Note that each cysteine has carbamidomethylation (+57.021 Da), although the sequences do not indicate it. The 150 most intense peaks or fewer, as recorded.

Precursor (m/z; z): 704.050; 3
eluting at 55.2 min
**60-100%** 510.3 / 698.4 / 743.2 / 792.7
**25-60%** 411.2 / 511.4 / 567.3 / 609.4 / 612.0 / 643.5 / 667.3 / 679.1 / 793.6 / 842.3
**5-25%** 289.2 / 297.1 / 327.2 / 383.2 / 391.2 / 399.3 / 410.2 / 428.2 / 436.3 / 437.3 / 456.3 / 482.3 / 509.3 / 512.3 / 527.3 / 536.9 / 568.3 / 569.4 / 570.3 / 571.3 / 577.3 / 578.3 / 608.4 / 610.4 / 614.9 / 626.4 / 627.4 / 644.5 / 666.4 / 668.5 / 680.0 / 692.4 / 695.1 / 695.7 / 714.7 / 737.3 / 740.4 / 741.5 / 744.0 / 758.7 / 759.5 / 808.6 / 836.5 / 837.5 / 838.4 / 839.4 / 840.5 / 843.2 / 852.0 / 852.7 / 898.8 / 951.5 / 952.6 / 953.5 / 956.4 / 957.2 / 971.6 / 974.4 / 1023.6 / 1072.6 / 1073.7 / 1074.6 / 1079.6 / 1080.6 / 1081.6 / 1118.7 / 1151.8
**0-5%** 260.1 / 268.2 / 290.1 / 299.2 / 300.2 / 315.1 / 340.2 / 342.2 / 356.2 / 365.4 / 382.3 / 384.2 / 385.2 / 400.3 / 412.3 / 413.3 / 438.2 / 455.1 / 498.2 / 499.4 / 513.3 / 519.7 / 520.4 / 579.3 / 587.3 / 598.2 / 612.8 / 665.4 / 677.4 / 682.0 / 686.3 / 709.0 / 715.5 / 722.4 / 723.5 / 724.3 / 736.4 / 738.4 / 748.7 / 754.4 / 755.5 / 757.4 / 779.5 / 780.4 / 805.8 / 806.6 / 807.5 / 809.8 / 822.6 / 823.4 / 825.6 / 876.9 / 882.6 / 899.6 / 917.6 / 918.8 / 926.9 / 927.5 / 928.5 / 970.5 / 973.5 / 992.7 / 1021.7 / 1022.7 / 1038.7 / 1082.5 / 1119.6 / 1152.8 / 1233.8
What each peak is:
y2: 260.1
y3: 391.2
y5: 577.3
y5^2+: 289.2
y6: 692.4
y10: 1072.6
y11^2+: 614.9
y12^2+: 643.5
y13^2+: 679.1
y14^2+: 714.7
y15^2+: 743.2
y16^2+: 792.7
y17^2+: 842.3
y18^2+: 898.8
y19^2+: 956.4
b3: 315.1
b4: 428.2
b5: 527.3
b6: 626.4
b8: 754.4
b3-18: 297.1
b4-17: 411.2
b5-18: 509.3
b5-17: 510.3
b6-18: 608.4
b6-17: 609.4
b7-17: 666.4
b8-17: 737.3
b4-18 or y11^3+: 410.2
p-18^3+: 698.4
b4-17 M+1: 412.3
b5-17 M+1: 511.4
y5 M+1: 578.3
b6-17 M+1: 610.4
b8-17 M+1: 738.4
y10 M+1: 1073.7
Peptide matches:
* QADIVVGAAGRPGLIDADMIK | 0.99
Formula: C91H156N26O29S | Monoisotopic mass: 2109.1252 Da | Share of listed intensity explained: 51% | Cleavages seen: 14 of 20 | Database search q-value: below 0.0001 | Residues the ladder does not order: Q1-A2, P12-I15, A17-D18, I20-K21

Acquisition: Sample origin: Cutibacterium granulosum DSM 20700. Digestion enzyme: trypsin. MS instrument: Orbitrap Fusion Lumos | fragmentation: CID. Low-resolution MS/MS; allow 0.5 m/z on fragment masses.